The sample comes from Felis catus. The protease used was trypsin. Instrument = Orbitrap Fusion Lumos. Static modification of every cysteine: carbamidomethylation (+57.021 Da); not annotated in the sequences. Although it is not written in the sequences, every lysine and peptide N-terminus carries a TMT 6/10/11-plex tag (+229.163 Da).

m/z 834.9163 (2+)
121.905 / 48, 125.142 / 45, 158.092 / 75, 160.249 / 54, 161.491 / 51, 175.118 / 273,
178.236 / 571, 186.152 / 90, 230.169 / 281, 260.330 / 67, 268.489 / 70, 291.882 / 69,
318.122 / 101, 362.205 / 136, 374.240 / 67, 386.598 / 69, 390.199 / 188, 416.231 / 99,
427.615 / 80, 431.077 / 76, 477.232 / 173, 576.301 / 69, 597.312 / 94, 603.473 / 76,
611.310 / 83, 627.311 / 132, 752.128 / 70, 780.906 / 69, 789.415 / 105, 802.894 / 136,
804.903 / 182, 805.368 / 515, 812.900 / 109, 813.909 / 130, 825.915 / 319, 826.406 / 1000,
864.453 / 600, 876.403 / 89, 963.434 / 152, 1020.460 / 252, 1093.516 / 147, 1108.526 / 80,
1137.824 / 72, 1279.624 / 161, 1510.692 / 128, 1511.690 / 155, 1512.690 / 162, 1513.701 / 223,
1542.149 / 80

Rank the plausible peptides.
CSVNDASGPITYR (99%)

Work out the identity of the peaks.
mz,ion
175.118,y1
864.453,y8
1093.516,y10
1279.624,y12
390.199,b1
477.232,b2
576.301,b3
805.368,b5
876.403,b6
963.434,b7
1020.460,b8
158.092,y1-NH3
362.205,a1
826.406,p-NH3^2
230.169,tag ion